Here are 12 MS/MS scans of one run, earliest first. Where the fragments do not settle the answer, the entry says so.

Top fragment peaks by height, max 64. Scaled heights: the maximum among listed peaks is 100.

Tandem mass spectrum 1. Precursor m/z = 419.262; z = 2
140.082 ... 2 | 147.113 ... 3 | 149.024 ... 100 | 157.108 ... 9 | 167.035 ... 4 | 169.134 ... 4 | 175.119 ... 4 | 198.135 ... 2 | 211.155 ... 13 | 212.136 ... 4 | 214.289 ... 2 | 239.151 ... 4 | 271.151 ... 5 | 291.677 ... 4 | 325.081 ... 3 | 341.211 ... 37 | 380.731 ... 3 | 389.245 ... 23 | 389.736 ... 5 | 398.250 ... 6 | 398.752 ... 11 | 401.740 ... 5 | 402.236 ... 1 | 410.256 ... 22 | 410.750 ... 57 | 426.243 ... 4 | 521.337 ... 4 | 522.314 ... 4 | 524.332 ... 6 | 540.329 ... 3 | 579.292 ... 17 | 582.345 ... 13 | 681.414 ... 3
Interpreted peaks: y1 +R at 175.119 | y5 at 582.345 | y5++ at 291.677 | y6 +V at 681.414 | y6++ at 341.211 | b4 at 410.256 | y1-H2O at 157.108 | b2-NH3 at 239.151 | precursor-NH3++ at 410.750
Possible identities:
1) RVPGRPR (prob. 90%)
Share of listed intensity explained: 40%
Stretches of unproven order: P3-G4, R5-P6

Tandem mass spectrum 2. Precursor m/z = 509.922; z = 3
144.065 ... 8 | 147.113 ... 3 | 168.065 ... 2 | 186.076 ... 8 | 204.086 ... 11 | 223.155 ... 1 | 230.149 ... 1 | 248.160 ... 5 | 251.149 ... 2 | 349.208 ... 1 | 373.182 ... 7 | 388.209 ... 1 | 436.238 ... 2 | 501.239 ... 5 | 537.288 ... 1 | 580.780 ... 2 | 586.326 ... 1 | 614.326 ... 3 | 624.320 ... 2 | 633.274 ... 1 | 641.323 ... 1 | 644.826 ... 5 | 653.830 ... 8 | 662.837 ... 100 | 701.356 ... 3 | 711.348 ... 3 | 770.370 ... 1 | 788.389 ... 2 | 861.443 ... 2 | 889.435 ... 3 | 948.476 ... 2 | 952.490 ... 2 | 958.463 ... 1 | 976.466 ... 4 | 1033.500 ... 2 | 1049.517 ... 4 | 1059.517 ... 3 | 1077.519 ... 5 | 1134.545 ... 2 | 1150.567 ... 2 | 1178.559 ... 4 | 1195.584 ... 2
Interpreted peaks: y1 +K at 147.113 | b6 at 614.326 | b7 +S at 701.356 | a6 at 586.326
Possible identities:
1) RIGTEGSREHEEK (prob. 55%)
2) STEAEKKESTSTTK via the M+1 peak (prob. 10%)
3) none of these (prob. 35%)
More than one peptide fits the precursor and some of the fragments.

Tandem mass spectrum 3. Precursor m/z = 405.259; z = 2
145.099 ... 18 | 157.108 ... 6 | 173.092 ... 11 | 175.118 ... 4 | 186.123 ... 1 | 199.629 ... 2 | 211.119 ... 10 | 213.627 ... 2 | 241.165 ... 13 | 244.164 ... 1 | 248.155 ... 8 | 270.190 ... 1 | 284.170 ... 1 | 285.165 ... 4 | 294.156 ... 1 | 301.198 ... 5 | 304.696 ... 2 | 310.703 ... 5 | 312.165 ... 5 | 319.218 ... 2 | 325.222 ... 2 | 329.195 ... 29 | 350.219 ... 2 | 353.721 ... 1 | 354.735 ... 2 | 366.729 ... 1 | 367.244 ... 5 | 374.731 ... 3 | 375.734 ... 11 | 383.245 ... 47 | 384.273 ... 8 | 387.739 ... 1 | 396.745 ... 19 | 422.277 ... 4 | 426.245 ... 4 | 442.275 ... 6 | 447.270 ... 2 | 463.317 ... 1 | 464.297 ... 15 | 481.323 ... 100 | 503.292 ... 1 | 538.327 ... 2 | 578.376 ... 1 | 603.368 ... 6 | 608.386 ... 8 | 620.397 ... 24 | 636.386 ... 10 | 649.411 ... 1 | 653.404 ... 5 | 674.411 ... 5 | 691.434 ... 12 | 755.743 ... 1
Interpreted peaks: no ion series assigned
Possible identities: not identified

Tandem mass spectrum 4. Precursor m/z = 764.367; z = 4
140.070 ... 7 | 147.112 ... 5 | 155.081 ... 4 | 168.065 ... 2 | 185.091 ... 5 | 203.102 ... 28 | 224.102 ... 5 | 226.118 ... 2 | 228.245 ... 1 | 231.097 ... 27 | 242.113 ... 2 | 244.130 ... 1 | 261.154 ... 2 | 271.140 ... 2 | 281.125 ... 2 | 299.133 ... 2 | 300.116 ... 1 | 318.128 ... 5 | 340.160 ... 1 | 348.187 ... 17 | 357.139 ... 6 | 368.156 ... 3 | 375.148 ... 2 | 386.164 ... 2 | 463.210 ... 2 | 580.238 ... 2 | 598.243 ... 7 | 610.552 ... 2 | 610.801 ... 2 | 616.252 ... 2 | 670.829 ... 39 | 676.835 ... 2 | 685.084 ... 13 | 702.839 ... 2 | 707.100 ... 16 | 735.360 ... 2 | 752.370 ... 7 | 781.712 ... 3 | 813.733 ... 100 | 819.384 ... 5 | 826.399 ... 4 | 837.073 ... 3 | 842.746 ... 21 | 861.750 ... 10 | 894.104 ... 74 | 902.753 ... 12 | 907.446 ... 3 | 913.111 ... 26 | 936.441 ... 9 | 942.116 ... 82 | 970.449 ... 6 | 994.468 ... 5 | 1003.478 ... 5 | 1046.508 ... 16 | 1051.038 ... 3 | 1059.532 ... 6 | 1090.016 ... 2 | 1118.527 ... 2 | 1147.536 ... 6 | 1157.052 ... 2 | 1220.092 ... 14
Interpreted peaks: y1 +K at 147.112 | y2 +N at 261.154 | y3 +S at 348.187 | y4 +D at 463.210 | y8 at 819.384 | y21++ at 1059.532 | y22+++ +H at 752.370 | y24++ +PS at 1220.092 | y24+++ at 813.733 | y25+++ +S at 842.746 | y26+++ +G at 861.750 | y27+++ +P at 894.104 | y28+++ +G at 913.111 | y28++++ at 685.084 | y29+++ +S at 942.116 | b2 +TE at 231.097 | b3 +S at 318.128 | b4 +G at 375.148 | b7 +PGS at 616.252 | b23++ at 1118.527 | y2-NH3 at 244.130 | y20-NH3++ at 994.468 | b3-H2O at 300.116 | b4-H2O at 357.139 | b7-H2O at 598.243 | a2 at 203.102 | internal GP at 155.081 | internal SP at 185.091 | internal SGP-H2O at 224.102 | internal SGP at 242.113 | internal SGPG at 299.133 | internal PSSGG at 386.164
Possible identities:
1) TESGPGSPSHLSNRPSSGGSVTRPSTADSNK (prob. 90%)
Share of listed intensity explained: 75%
Stretches of unproven order: T1-E2, P8-S9, L11-R23, P24-A27

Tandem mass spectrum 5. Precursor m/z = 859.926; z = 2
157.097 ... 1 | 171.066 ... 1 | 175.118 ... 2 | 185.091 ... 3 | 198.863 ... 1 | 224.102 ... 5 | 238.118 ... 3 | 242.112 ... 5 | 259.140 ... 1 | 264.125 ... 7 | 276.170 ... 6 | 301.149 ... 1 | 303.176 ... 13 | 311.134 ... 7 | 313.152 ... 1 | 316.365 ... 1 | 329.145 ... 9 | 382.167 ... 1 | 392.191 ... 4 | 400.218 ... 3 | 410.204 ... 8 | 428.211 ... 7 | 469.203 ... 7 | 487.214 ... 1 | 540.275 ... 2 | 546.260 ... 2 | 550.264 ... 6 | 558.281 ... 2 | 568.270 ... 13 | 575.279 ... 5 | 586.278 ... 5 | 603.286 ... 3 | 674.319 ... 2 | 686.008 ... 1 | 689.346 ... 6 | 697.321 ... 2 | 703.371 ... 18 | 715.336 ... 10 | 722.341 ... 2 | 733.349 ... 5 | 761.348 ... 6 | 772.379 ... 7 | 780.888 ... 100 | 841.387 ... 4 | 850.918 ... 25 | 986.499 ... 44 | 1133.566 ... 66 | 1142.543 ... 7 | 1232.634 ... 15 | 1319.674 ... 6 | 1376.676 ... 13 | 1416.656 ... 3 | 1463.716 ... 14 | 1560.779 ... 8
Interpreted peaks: no ion series assigned
Possible identities: no confident match

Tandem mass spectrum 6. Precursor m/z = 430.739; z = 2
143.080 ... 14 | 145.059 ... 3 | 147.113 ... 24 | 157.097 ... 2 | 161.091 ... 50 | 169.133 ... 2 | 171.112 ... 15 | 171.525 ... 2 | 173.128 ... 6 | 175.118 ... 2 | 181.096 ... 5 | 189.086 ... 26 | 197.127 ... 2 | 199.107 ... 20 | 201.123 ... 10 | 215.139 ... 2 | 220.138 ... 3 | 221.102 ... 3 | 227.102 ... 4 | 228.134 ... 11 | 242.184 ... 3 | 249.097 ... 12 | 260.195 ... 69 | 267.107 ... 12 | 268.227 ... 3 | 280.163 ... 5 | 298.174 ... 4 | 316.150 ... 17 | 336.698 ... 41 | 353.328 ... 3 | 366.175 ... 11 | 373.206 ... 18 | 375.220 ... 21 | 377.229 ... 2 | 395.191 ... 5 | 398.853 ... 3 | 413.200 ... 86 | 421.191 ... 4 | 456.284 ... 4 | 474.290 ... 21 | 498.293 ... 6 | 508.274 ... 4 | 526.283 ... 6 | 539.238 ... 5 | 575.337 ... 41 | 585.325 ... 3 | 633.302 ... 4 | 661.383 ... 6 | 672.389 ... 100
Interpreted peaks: no ion series assigned
Possible identities: no peptide assigned

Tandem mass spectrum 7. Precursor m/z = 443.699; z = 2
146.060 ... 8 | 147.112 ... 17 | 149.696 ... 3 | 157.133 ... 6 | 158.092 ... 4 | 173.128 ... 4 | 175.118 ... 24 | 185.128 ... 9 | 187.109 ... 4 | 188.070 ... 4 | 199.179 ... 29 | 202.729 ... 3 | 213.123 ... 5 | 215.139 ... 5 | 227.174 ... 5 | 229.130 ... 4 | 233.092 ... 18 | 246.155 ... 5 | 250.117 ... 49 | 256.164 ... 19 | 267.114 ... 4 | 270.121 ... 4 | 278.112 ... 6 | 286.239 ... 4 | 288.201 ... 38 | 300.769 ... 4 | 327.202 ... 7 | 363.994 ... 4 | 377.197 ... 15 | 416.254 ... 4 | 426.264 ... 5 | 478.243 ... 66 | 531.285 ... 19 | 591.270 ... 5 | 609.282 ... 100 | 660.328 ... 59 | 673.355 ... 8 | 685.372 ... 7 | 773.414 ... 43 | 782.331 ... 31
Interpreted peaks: y1 +R at 175.118 | y2 +A at 246.155 | y3 +M at 377.197 | y4 +T at 478.243 | y5 +M at 609.282 | b2 +NY at 278.112 | y1-NH3 at 158.092 | y2-NH3 at 229.130 | y5-H2O at 591.270 | a2 at 250.117 | internal MT at 233.092
Possible identities:
1) NYMTMAR (prob. 99%)
Share of listed intensity explained: 45%
Stretches of unproven order: N1-Y2

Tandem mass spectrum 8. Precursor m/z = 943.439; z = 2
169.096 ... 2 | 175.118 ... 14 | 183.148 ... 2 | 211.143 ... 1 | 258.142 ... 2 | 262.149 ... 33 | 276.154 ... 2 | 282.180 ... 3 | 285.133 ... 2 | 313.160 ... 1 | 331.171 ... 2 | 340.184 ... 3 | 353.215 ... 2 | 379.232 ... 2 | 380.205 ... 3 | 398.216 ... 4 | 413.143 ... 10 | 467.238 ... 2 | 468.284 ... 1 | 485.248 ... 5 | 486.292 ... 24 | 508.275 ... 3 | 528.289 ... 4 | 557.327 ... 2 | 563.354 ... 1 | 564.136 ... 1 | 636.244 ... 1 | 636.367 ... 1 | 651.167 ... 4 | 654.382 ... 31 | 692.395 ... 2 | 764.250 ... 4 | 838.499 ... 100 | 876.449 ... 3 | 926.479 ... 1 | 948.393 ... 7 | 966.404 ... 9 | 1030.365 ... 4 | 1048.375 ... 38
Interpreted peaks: no ion series assigned
Possible identities: none found

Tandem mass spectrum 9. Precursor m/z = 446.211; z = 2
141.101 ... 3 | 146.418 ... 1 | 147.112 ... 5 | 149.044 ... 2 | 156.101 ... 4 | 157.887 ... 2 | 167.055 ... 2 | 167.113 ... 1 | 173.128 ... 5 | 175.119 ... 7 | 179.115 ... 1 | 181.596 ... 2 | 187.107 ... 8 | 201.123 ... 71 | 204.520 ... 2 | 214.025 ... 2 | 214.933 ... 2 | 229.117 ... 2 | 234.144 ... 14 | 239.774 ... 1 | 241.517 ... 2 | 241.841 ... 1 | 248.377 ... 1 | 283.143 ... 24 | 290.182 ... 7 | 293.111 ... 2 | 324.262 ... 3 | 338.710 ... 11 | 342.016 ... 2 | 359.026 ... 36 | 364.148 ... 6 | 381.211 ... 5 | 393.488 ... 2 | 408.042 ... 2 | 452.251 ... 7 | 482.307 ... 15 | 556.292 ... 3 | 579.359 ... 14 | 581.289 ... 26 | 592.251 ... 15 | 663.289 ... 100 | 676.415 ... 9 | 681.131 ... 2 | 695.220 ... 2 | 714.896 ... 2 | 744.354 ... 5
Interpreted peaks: no ion series assigned
Possible identities: none found

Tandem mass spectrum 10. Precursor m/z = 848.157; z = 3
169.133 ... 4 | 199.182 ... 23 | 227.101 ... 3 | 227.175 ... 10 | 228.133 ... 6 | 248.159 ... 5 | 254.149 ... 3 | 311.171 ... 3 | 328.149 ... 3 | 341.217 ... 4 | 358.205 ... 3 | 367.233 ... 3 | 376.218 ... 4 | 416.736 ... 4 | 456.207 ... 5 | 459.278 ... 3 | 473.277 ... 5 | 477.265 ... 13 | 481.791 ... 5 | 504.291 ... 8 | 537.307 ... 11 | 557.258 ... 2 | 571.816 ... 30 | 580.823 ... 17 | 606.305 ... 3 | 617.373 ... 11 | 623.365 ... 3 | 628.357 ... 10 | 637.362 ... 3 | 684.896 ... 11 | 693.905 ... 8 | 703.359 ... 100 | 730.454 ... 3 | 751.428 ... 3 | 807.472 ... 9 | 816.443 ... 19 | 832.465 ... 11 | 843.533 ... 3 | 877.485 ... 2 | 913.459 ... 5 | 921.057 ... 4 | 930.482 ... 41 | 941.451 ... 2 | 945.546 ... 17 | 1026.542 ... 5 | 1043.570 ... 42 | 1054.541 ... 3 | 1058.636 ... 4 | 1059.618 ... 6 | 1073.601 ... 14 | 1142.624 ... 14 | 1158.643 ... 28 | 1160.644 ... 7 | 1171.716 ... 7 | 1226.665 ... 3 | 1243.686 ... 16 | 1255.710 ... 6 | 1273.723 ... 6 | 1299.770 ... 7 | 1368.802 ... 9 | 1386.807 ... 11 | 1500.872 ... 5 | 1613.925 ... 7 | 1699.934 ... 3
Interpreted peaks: y2 +TK at 248.159 | y3 +Q at 376.218 | y4 +T at 477.265 | y5 +E at 606.305 | y6 +P at 703.359 | y7 +L at 816.443 | y8 +N at 930.482 | y9 +L at 1043.570 | y11 +SI at 1243.686 | y15 at 1699.934 | y21++ at 1158.643 | b2 +IL at 227.175 | b7 at 730.454 | b8 +I at 843.533 | b10 +SQ at 1058.636 | b11 +L at 1171.716 | b12 +Q at 1299.770 | b13 +S at 1386.807 | b13++ at 693.905 | y3-H2O at 358.205 | y8-NH3 at 913.459 | y9-NH3 at 1026.542 | y11-NH3 at 1226.665 | b13-H2O at 1368.802 | b13-H2O++ at 684.896 | a2 at 199.182 | internal PE at 227.101 | internal LN at 228.133 | internal PVG at 254.149 | internal PET at 328.149 | internal ILN at 341.217 | internal LPVG at 367.233 | internal PETQ at 456.207 | internal PVGIH at 504.291 | internal PETQT at 557.258 | internal PVGIHI at 617.373
Possible identities:
1) ILPVGIHISQLQSILNLPETQTK (prob. 99%)
Share of listed intensity explained: 67%
Stretches of unproven order: P3-H7, S9-Q10, T22-K23

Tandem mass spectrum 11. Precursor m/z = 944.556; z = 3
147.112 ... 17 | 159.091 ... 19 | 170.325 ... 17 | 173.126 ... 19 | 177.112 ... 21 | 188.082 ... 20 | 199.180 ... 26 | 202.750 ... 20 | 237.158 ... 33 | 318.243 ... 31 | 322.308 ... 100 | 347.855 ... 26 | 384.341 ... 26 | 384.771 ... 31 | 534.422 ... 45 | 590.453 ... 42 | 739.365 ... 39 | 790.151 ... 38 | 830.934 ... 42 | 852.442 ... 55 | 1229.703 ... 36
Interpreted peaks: no ion series assigned
Possible identities: no peptide assigned

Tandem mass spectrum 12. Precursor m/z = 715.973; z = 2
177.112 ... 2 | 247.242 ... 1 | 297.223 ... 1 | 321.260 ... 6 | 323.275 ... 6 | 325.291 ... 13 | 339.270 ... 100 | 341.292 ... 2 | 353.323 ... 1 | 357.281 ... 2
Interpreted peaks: no ion series assigned
Possible identities: no peptide assigned

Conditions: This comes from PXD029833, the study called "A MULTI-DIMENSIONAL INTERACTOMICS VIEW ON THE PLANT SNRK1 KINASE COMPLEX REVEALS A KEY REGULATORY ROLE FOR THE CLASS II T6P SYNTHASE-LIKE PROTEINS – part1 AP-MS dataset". Taxonomy: Arabidopsis thaliana. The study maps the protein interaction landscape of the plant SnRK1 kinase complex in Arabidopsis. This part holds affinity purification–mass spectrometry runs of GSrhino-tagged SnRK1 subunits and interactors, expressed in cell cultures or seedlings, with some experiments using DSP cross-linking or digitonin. The digest was prepared with trypsin.